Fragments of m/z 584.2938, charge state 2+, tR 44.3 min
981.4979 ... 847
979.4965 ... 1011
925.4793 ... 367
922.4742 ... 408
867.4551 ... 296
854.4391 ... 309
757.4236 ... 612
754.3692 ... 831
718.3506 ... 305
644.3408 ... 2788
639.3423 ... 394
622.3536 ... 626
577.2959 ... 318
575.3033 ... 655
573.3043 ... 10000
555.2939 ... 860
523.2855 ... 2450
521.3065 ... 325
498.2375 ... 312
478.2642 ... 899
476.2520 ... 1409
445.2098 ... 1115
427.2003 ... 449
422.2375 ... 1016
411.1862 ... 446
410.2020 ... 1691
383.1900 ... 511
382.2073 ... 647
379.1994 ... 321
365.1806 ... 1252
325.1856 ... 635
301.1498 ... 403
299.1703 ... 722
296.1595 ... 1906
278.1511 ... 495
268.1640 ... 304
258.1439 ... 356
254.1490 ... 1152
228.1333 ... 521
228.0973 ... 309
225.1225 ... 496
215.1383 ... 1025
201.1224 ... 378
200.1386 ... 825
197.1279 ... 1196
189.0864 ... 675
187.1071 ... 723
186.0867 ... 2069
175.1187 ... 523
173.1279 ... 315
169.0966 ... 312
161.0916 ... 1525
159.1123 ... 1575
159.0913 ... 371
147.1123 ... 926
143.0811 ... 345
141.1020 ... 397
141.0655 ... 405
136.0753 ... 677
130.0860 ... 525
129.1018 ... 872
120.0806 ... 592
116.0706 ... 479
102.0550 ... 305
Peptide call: TSGGGWTVFQK
P(correct): 90%
PTMs: none | Elemental formula: C53H78N14O16 | Calculated monoisotopic mass: 1166.5720 Da | Mass error: +0.9 ppm | Share of listed intensity explained: 16% | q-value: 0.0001 | Observed mass: 1166.573 Da | Order not shown by the fragments: T1-S2, G4-W6, F9-Q10
Assigned peaks: 120.0806 is immonium F, 129.1018 is y1-H2O+, 130.0860 is y1-NH3+, 147.1123 is y1+, 159.0913 is immonium W, 161.0916 is a2+, 189.0864 is b2+, 228.0973 is b3-H2O+, 258.1439 is y2-NH3+, 422.2375 is y3+, 521.3065 is y4+, 622.3536 is y5+, 922.4742 is y8+, 979.4965 is y9+

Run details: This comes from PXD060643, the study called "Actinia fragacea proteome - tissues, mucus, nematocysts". The sample was prepared from Actinia fragacea. The sample: material: nematocysts; extract: SDT buffer protein extract, trypsin digest. The protease here was trypsin. These spectra were measured on Q Exactive HF.